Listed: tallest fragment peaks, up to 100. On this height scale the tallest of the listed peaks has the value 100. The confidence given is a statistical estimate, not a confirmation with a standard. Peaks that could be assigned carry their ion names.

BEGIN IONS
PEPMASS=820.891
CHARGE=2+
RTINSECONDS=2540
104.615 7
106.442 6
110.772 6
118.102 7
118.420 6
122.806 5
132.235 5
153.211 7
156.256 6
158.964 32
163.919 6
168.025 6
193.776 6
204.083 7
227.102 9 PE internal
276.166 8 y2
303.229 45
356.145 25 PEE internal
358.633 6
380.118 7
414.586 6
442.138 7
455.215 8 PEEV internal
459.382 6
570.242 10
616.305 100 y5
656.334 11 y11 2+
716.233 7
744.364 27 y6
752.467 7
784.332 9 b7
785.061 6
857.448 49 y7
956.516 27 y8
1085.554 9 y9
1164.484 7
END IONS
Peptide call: VDDPEEVLQPNETR
How sure: 99%
Mods: none | Elemental formula: C68H109N19O28 | Monoisotopic mass: 1639.7689 Da | Intensity explained: 56% | Cleavages seen: 7 of 13 | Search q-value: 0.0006 | Protein: Small ribosomal subunit protein bS1A (rps1A, P73530) | Location: 68-81 | Species: Synechocystis sp. | Neutral mass: 1639.767 Da

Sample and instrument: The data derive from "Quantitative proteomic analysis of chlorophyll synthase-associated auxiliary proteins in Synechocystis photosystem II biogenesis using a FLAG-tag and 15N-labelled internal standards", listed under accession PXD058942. Organism(s): Synechocystis sp. PCC 6803. Sample details: strain: FLAG-ChlG/ΔchlG/ΔhliC; genotype: FLAG-tagged ChlG, chlG deletion, hliC knockout; material: thylakoid membranes; treatment: high light (300 µmol photons m-2 s-1); time: 2 h high light; medium: BG11; extract: anti-FLAG pulldown of FLAG-ChlG complexes. Digested with trypsin. What were the spectra measured on? Q Exactive HF.